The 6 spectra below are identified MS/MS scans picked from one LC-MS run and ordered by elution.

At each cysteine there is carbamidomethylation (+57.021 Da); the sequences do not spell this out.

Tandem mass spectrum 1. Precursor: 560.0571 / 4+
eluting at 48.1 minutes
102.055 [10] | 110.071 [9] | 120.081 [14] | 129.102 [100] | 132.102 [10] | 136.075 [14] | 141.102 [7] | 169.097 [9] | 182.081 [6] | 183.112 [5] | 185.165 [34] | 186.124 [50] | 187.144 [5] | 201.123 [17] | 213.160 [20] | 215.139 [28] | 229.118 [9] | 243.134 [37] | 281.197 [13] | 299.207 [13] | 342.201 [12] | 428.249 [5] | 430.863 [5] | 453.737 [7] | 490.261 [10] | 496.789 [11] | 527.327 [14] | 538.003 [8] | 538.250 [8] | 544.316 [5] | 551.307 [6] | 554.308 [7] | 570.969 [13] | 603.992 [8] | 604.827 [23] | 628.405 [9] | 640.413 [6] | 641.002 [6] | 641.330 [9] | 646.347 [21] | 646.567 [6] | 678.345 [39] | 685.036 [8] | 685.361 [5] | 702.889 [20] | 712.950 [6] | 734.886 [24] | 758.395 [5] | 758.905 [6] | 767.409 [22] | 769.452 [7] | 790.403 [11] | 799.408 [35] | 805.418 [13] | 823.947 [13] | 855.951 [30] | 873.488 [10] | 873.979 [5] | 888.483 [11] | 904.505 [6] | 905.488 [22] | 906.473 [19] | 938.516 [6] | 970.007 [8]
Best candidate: GKIEVIEIM(ox)TDRGSGKKRGF (confidence 99%)
Monoisotopic mass: 2236.1998 Da | Error: -0.2 ppm | Share of listed intensity explained: 65% | Bond coverage: 10 of 19
What each peak is:
m/z 102.055: E immonium
m/z 120.081: F immonium
m/z 141.102: b(3)-H2O^2+
m/z 169.097: b(2)-NH3
m/z 185.165: int. VI-CO
m/z 186.124: b(2)
m/z 201.123: int. EV-CO
m/z 213.160: int. VI
m/z 215.139: int. IE-CO
m/z 229.118: int. EV
m/z 243.134: int. IE
m/z 281.197: b(3)-H2O
m/z 299.207: b(3)
m/z 342.201: int. IEV
m/z 428.249: b(4)
m/z 490.261: y(13)^3+
m/z 496.789: y(9)^2+
m/z 554.308: y(10)^2+
m/z 570.969: y(15)^3+
m/z 603.992: y(16)^3+
m/z 604.827: y(11)^2+
m/z 646.347: y(12)-CH4SO^2+
m/z 678.345: y(12)^2+
m/z 702.889: y(13)-CH4SO^2+
m/z 734.886: y(13)^2+
m/z 767.409: y(14)-CH4SO^2+
m/z 769.452: b(7)
m/z 790.403: y(14)-H2O^2+
m/z 799.408: y(14)^2+
m/z 823.947: y(15)-CH4SO^2+
m/z 855.951: y(15)^2+
m/z 873.488: y(16)-CH4SO^2+
m/z 905.488: y(16)^2+
m/z 970.007: y(17)^2+

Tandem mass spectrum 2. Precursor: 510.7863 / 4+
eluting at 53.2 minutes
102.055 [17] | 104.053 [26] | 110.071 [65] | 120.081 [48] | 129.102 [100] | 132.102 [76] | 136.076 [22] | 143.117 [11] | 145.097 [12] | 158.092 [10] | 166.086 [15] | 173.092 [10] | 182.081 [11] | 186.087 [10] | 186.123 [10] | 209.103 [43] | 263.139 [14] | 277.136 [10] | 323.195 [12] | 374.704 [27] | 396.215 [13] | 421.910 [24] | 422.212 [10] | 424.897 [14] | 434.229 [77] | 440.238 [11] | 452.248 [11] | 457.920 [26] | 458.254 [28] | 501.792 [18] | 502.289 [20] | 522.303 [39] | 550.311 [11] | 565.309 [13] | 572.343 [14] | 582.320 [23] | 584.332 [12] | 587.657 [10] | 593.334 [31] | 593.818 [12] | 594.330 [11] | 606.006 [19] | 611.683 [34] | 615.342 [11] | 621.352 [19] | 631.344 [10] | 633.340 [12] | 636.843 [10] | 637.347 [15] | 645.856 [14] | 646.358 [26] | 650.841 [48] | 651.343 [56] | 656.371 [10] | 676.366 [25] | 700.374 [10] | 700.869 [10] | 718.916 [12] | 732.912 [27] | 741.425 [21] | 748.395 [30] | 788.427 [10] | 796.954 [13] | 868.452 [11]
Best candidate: LEKREPKLNENIKNAML (confidence 90%)
Monoisotopic mass: 2039.1197 Da | Error: -1.8 ppm | Share of listed intensity explained: 19% | Bond coverage: 6 of 16 | Species: Homo sapiens
What each peak is:
m/z 102.055: E immonium
m/z 104.053: M immonium
m/z 132.102: y(1)
m/z 263.139: y(2)
m/z 593.334: b(15)^3+
m/z 656.371: b(5)
m/z 676.366: b(11)^2+
m/z 732.912: b(12)^2+
m/z 748.395: y(13)-H2O^2+
m/z 796.954: b(13)^2+

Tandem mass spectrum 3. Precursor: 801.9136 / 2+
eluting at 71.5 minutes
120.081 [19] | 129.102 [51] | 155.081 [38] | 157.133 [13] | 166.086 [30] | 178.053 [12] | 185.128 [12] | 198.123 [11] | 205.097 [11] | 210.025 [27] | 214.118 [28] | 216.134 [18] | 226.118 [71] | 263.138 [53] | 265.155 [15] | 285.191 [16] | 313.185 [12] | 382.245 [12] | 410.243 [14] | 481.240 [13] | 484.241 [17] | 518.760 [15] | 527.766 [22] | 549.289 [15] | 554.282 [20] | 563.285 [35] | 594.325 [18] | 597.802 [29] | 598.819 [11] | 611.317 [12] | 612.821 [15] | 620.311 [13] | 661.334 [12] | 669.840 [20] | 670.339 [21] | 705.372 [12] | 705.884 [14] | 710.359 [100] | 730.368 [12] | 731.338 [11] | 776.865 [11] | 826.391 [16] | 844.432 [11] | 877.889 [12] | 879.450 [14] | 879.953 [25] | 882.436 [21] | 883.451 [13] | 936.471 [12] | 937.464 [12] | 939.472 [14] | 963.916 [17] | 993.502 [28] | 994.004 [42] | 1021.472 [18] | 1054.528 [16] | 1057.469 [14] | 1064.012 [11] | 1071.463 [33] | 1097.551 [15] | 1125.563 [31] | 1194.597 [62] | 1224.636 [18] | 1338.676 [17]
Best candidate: (pyro)-QKRGTGGVDTAAVGGVF (confidence 90%)
Monoisotopic mass: 1601.8162 Da | Error: -2.2 ppm | Share of listed intensity explained: 27% | Bond coverage: 6 of 16 | Species: Homo sapiens
What each peak is:
m/z 120.081: F immonium
m/z 166.086: y(1)
m/z 214.118: int. GGV
m/z 265.155: y(2)
m/z 313.185: int. VGGV
m/z 518.760: b(11)-H2O^2+
m/z 527.766: b(11)^2+
m/z 554.282: b(12)-H2O^2+
m/z 563.285: b(12)^2+
m/z 612.821: b(13)^2+
m/z 661.334: b(15)-NH3^2+
m/z 669.840: b(15)^2+
m/z 670.339: b(15)^2+ isotope
m/z 882.436: b(9)
m/z 1054.528: b(11)
m/z 1125.563: b(12)
m/z 1224.636: b(13)
m/z 1338.676: b(15)

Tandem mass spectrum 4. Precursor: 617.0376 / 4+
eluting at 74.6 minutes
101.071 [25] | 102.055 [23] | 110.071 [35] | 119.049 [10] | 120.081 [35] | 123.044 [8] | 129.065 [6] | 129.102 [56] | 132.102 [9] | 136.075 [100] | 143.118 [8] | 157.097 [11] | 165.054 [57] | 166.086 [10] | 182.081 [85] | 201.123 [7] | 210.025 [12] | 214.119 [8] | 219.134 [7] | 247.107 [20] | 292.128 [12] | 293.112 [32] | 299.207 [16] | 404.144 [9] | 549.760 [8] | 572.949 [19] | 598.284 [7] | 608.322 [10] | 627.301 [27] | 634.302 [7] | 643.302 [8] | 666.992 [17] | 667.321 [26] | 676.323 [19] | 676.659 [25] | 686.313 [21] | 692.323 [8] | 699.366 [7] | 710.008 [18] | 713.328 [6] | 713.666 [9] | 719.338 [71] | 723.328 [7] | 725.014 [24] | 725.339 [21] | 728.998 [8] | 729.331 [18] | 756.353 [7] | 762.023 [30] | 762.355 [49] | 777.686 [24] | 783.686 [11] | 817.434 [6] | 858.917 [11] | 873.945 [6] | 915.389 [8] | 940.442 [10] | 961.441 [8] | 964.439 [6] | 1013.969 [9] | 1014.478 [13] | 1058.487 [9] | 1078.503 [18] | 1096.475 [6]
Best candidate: VGGIKEDTEEHHLRDYFEQY (confidence 99%)
Monoisotopic mass: 2464.1295 Da | Error: -3.3 ppm | Share of listed intensity explained: 60% | Bond coverage: 9 of 19
What each peak is:
m/z 101.071: Q immonium
m/z 102.055: E immonium
m/z 110.071: H immonium
m/z 120.081: F immonium
m/z 129.102: a(2)
m/z 136.075: Y immonium
m/z 157.097: b(2)
m/z 182.081: y(1)
m/z 214.119: b(3)
m/z 292.128: y(2)-H2O
m/z 293.112: y(2)-NH3
m/z 299.207: int. GIK
m/z 572.949: b(15)^3+
m/z 598.284: b(11)^2+
m/z 627.301: b(16)^3+
m/z 676.323: b(17)^3+
m/z 676.659: b(17)^3+ isotope
m/z 699.366: b(7)
m/z 719.338: b(18)^3+
m/z 762.023: b(19)^3+
m/z 762.355: b(19)^3+ isotope
m/z 858.917: b(15)^2+
m/z 940.442: b(16)^2+
m/z 1078.503: b(18)^2+

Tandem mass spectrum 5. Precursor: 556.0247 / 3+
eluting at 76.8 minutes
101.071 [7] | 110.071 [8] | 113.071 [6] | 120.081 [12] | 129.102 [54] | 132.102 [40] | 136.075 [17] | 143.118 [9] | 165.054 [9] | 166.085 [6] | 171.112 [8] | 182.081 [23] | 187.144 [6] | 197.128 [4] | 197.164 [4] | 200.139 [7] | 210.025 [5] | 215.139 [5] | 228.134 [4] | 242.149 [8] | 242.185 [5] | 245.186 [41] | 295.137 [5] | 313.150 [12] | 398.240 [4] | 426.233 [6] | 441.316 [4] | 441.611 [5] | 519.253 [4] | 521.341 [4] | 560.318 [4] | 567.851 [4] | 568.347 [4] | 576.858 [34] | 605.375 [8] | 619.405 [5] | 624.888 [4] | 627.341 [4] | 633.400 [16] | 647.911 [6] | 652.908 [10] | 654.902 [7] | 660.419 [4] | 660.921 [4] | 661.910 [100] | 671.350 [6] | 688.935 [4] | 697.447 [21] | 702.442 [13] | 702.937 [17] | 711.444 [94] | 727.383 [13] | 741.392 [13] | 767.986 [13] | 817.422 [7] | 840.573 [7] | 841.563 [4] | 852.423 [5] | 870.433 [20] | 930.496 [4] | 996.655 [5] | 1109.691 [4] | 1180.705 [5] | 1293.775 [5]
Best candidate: KLAKKGLTPSQIGVIL (confidence 99%)
Monoisotopic mass: 1665.0553 Da | Error: -1.8 ppm | Share of listed intensity explained: 60% | Bond coverage: 8 of 15 | Species: Homo sapiens
What each peak is:
m/z 101.071: Q immonium
m/z 132.102: y(1)
m/z 143.118: int. GL-CO
m/z 171.112: int. GL
m/z 187.144: int. LT-CO
m/z 197.128: int. LT-H2O
m/z 200.139: int. AK
m/z 215.139: int. LT
m/z 242.185: b(2)
m/z 245.186: y(2)
m/z 295.137: int. PSQ-H2O
m/z 313.150: int. PSQ
m/z 398.240: int. QIGV
m/z 426.233: int. PSQI
m/z 441.316: b(4)
m/z 567.851: b(11)-H2O^2+
m/z 568.347: b(11)-NH3^2+
m/z 576.858: b(11)^2+
m/z 624.888: b(12)-NH3^2+
m/z 633.400: b(12)^2+
m/z 652.908: b(13)-H2O^2+
m/z 661.910: b(13)^2+
m/z 702.442: b(14)-H2O^2+
m/z 702.937: b(14)-NH3^2+
m/z 711.444: b(14)^2+
m/z 767.986: b(15)^2+
m/z 840.573: b(8)
Apparently also in the isolation window: AGIENKFGLY, 2+, precursor 556.29. Ions: y(1) 182.081, b(3) 242.149, y(6) 741.392, b(8) 817.422, y(7) 870.433

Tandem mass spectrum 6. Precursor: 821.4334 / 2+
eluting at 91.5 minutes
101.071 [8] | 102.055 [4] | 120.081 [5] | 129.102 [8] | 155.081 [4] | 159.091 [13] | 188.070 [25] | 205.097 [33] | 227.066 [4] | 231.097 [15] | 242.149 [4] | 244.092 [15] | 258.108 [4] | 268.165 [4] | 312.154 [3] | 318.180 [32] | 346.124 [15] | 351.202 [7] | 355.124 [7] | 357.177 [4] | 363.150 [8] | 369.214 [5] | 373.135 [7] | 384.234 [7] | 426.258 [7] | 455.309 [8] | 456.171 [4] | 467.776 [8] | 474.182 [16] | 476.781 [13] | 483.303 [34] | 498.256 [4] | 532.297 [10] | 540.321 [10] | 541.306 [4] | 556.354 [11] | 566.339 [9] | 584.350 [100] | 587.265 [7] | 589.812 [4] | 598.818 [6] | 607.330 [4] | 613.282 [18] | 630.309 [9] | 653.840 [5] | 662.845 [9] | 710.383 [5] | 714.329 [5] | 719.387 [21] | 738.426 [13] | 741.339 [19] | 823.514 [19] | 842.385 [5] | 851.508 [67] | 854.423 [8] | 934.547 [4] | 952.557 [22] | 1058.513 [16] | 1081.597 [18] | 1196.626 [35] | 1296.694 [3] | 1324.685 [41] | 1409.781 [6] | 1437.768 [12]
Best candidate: RAGVVTPGITEDQLW (confidence 99%)
Monoisotopic mass: 1640.8522 Da | Error: +0.0 ppm | Share of listed intensity explained: 84% | Bond coverage: 10 of 14 | Species: Homo sapiens
What each peak is:
m/z 101.071: Q immonium
m/z 102.055: E immonium
m/z 155.081: int. PG
m/z 159.091: W immonium
m/z 205.097: y(1)
m/z 231.097: int. TE
m/z 242.149: int. QL
m/z 244.092: int. DQ
m/z 268.165: int. PGI
m/z 318.180: y(2)
m/z 346.124: int. TED
m/z 355.124: int. EDQ-H2O
m/z 357.177: int. DQL
m/z 369.214: int. TPGI
m/z 373.135: int. EDQ
m/z 384.234: b(4)
m/z 426.258: b(9)^2+
m/z 455.309: a(5)
m/z 467.776: b(10)-H2O^2+
m/z 474.182: int. TEDQ
m/z 476.781: b(10)^2+
m/z 483.303: b(5)
m/z 498.256: int. PGITE
m/z 532.297: b(11)-H2O^2+
m/z 541.306: b(11)^2+
m/z 556.354: a(6)
m/z 566.339: b(6)-H2O
m/z 584.350: b(6)
m/z 589.812: b(12)-H2O^2+
m/z 598.818: b(12)^2+
m/z 613.282: int. PGITED
m/z 653.840: b(13)-H2O^2+
m/z 662.845: b(13)^2+
m/z 710.383: b(14)-H2O^2+
m/z 719.387: b(14)^2+
m/z 738.426: b(8)
m/z 823.514: a(9)
m/z 851.508: b(9)
m/z 934.547: b(10)-H2O
m/z 952.557: b(10)
m/z 1058.513: y(9)
m/z 1081.597: b(11)
m/z 1196.626: b(12)
m/z 1296.694: a(13)
m/z 1324.685: b(13)
m/z 1409.781: a(14)
m/z 1437.768: b(14)

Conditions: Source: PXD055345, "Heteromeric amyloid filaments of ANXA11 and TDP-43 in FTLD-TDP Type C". The origin of the sample is Homo sapiens. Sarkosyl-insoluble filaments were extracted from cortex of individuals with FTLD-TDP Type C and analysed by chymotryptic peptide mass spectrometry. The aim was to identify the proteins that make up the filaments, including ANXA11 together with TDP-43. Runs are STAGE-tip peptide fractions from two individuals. Digested with chymotrypsin. The spectra come from Q Exactive Plus, and fragmentation was by HCD.